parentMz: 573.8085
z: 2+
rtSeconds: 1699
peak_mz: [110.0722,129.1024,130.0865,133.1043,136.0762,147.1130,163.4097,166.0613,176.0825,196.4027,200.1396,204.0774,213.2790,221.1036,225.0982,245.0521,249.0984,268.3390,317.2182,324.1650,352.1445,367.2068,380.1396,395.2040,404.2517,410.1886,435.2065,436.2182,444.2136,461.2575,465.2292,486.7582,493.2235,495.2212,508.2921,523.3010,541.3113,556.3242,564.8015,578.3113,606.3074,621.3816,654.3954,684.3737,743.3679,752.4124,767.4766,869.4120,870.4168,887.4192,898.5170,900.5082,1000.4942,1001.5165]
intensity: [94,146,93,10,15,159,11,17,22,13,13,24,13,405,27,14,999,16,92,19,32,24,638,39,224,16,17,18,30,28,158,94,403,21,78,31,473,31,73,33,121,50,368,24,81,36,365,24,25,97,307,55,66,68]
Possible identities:
1) [Gln->pyro-Glu]-QHMLIHSGIK - confident, 99%
Molecular formula: C51H83N15O13S
Monoisotopic mass: 1145.6015 Da
Mass error: +0.8 ppm
Matched intensity: 89%
Cleavages seen: 8 of 9
From protein: Zinc finger and BTB domain-containing protein 44 (ZBTB44, Q8NCP5)
Location: 416-425
Order not shown by the fragments: Q1-H2
Marked peaks: H immonium at 110.0722; y1-H2O at 129.1024; y1-NH3 at 130.0865; y1 at 147.1130; a2 at 221.1036; internal HS at 225.0982; b2 at 249.0984; y3 at 317.2182; a3 at 352.1445; b3 at 380.1396; internal IHSG at 395.2040; y4 at 404.2517; b8-H2O++ at 435.2065; b8++ at 444.2136; a4 at 465.2292; b4 at 493.2235; y5-H2O at 523.3010; y5 at 541.3113; prec-H2O++ at 564.8015; a5 at 578.3113; b5 at 606.3074; y6 at 654.3954; b6 at 743.3679; y7 at 767.4766; b8-H2O at 869.4120; b8-H2O M+1 at 870.4168; b8 at 887.4192; y8 at 898.5170; b9 at 1000.4942

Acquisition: The sample was taken from Homo sapiens. Digestion enzyme: trypsin. Fragmentation by HCD.